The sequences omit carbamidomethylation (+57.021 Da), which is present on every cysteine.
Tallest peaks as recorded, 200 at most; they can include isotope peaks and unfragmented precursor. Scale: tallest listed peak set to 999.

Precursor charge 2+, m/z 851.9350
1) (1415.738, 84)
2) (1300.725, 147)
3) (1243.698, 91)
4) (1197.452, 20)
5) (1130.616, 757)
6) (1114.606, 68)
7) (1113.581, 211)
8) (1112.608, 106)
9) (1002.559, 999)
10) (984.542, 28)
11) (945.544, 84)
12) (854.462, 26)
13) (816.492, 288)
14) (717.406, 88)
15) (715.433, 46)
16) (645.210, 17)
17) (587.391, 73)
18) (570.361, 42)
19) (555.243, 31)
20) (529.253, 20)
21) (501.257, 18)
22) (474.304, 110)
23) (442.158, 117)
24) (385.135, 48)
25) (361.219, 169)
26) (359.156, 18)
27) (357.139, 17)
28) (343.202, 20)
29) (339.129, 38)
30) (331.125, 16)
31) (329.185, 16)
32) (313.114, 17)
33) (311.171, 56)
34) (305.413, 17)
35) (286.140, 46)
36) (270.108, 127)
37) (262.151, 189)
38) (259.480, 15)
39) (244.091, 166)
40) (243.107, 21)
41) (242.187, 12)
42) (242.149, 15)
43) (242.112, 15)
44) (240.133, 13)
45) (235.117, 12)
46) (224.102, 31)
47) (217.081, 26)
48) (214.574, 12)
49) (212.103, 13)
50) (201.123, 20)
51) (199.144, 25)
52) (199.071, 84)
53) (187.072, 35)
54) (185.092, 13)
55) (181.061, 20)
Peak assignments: 187.07 = int AD | 199.07 = b2-H2O | 217.08 = b2 | 242.15 = int LQ | 244.09 = int ADG | 262.15 = y2 | 270.11 = b3-H2O | 286.14 = int DGL | 331.13 = int SADG | 359.16 = int ETQ | 361.22 = y3 | 385.14 = b4-H2O | 442.16 = b5-H2O | 474.30 = y4 | 555.24 = b6-H2O | 570.36 = y5-NH3 | 587.39 = y5 | 816.49 = y7 | 945.54 = y8 | 984.54 = y9-H2O | 1002.56 = y9 | 1112.61 = y10-H2O | 1113.58 = y10-NH3 | 1130.62 = y10 | 1243.70 = y11 | 1300.73 = y12 | 1415.74 = y13
Likeliest peptide: ESADGLQGETQLLVSR
Certainty: high, 99%
Competing matches: none
Theoretical neutral mass: 1701.8533 Da | Share of listed intensity explained: 85% | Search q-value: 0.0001 | Protein's organism: Homo sapiens | Residues the ladder does not order: E1-S2, T10-Q11, S15-R16

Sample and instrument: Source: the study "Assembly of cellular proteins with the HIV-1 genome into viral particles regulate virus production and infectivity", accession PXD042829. Derived from Homo sapiens. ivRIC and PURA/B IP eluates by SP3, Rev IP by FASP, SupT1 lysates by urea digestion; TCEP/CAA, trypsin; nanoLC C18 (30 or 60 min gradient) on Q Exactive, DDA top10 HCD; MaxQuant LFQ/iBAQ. Digested with trypsin. Acquisition instrument: Q Exactive. Where isotope peaks gave a fragment's charge, it was converted to its singly charged m/z.